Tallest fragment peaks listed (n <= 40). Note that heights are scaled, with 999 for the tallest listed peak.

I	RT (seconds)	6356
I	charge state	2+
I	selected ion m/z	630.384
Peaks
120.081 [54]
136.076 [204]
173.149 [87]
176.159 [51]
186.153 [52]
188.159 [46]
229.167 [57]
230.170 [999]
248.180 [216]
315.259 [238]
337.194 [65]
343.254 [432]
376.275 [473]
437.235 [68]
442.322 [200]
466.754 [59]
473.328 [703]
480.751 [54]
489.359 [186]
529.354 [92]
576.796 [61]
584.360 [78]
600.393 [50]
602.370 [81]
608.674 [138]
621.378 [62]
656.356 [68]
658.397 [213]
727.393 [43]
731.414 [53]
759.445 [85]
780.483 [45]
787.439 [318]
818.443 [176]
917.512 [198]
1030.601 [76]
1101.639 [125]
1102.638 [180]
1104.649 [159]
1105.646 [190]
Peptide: [TMT6plex]-LVSEEPK[TMT6plex]
Est. probability: 99%
Modified residues: a TMT 6/10/11-plex tag on the N-terminus and a TMT 6/10/11-plex tag on K7; Molecular formula: C51[13C]8H100N10[15N]2O17; Calculated monoisotopic mass: 1258.7538 Da; Share of listed intensity explained: 65%; Backbone bonds with an ion: 6 of 6; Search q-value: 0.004; Taxon: Homo sapiens; Neutral mass: 1258.753 Da; Termini: one end was not made by the enzyme; Residues the ladder does not order: none
Fragment annotation: cleaved tag at 230.170, a1 at 315.259, b1 at 343.254, y1 at 376.275, b2 at 442.322, y2 at 473.328, b3 at 529.354, y3-H2O at 584.360, y3 at 602.370, p-H2O 2+ at 621.378, b4 at 658.397, y4 at 731.414, a5 at 759.445, b5 at 787.439, y5 at 818.443, y6 at 917.512

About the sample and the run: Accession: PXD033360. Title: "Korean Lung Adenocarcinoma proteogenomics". The sample is from Homo sapiens. Conditions of this sample: material: lung tissue; clinical group: never-smoker lung adenocarcinoma without EGFR or ALK alteration; extract: tryptic peptides, high-pH reversed-phase fraction, global proteome; fraction: 10. Protease for the digest: trypsin. How were the spectra acquired? On Q Exactive, using HCD.